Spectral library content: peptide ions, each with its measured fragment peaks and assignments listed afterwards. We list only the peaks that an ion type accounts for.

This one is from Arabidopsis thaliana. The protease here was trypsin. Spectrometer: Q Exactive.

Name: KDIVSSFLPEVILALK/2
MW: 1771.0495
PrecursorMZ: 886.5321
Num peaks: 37
147.113 12 y1
201.124 12 int(DI-CO)
227.102 11 b2-NH3
229.119 9 int(DI)
244.128 24 b2
260.198 18 y2
261.160 6 int(FL)
326.174 13 int(PEV)
328.187 9 int(DIV)
331.236 17 y3
339.205 14 b3-H2O
340.185 6 b3-NH3
357.213 30 b3
428.289 14 a4
439.256 10 b4-NH3
444.315 10 y4
456.283 45 b4
525.305 7 b5-H2O
543.310 12 b5
552.339 9 int(PEVIL)
557.406 8 y5
608.334 29 b11++
623.377 8 int(PEVILA)
630.345 15 b6
664.880 26 b12++
777.419 19 b7
877.529 19 p-H2O++
890.499 50 b8
995.658 26 y9
1116.597 10 b10
1142.716 25 y10
1215.676 16 b11
1229.748 48 y11
1316.782 100 y12
1328.743 18 b12
1415.854 44 y13
1441.855 7 b13
Probability: 99%